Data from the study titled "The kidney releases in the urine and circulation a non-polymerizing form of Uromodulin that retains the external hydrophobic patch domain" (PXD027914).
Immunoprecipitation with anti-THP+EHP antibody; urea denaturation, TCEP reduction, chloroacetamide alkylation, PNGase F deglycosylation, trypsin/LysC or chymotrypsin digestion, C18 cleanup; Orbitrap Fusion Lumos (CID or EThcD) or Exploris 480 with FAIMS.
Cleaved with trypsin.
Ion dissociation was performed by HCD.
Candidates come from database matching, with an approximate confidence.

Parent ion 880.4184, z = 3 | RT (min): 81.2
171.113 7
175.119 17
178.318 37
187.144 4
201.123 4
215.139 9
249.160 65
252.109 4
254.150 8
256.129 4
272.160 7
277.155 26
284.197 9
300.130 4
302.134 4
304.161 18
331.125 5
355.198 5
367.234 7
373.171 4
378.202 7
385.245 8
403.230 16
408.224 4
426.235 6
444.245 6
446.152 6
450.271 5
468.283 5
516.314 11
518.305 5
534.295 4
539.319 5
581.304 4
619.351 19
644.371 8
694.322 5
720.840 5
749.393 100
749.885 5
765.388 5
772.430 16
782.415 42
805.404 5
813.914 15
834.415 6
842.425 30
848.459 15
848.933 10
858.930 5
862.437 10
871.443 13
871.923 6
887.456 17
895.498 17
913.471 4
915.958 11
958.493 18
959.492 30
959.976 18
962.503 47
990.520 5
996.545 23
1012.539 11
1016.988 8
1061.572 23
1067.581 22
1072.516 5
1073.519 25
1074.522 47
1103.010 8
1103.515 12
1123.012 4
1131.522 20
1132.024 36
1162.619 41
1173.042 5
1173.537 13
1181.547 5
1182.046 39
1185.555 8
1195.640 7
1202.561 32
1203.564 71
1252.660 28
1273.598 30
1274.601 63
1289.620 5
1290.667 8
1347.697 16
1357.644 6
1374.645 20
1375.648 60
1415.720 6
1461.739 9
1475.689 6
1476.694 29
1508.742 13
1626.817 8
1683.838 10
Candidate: YLTGGDDSFGPNYGQATIYTNTRK
Confidence: confident
Lower-ranked matches: -
Chemical formula: C116H171N31O40 | Calculated mass: 2638.2300 Da | Error: +1.3 ppm | Share of listed intensity explained: 32% | Backbone bonds with an ion: 17 of 23 | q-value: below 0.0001 | Stretches of unproven order: Y1-L2, G5-D6, D7-S8, N21-K24
Matched peaks:
ion	m/z
y4	518.305
y5	619.351
y6	782.415
y7	895.498
y8	996.545
y9	1067.581
y9²⁺	534.295
y10	1195.640
y11	1252.660
y12	1415.720
y13²⁺	765.388
y14	1626.817
y14²⁺	813.914
y15	1683.838
y15²⁺	842.425
y16²⁺	915.958
y18²⁺	1016.988
y20²⁺	1103.010
y21²⁺	1131.522
y22²⁺	1182.046
b2	277.155
b3	378.202
y14-NH3²⁺	805.404
y21-NH3²⁺	1123.012
y22-H2O²⁺	1173.042
y22-NH3²⁺	1173.537
a2	249.160
internal-LTG-H2O	254.150
internal-LTG	272.160
internal-TGGD	331.125
y20²⁺ M+1	1103.515
y21²⁺ M+1	1132.024